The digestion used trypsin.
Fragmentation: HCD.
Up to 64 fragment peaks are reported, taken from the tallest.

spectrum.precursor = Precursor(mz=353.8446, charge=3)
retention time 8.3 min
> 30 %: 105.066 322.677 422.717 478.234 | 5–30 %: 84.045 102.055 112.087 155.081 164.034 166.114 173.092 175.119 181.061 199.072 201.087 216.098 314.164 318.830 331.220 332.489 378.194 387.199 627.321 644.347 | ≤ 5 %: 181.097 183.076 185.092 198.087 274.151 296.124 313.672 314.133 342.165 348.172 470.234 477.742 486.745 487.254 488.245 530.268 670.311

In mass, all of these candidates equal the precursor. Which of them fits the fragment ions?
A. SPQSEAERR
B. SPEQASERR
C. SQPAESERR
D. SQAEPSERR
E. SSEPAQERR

It's D: SQAEPSERR. Matched b and y ions stand at 5 for A, 7 for B, 7 for C, 10 for D and 4 for E.

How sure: firm
Assigned peaks:
175.12,y1 +R
331.22,y2 +R
166.11,y2++
274.15,y4++ +SE
644.35,y5 +P
322.68,y5++
387.20,y6++ +E
422.72,y7++ +A
486.75,y8++ +Q
216.10,b2 +SQ
530.27,y4-NH3
627.32,y5-NH3
313.67,y5-H2O++
314.16,y5-NH3++
378.19,y6-H2O++
477.74,y8-H2O++
478.23,y8-NH3++
198.09,b2-H2O
199.07,b2-NH3
348.17,parent-NH3+++
173.09,AE-CO internal
183.08,AE-H2O internal
185.09,PS internal
201.09,AE internal
296.12,EPS-H2O internal
314.13,EPS internal
470.23,PSER internal
84.05,immonium E-H2O
102.06,immonium E
112.09,immonium R-NH3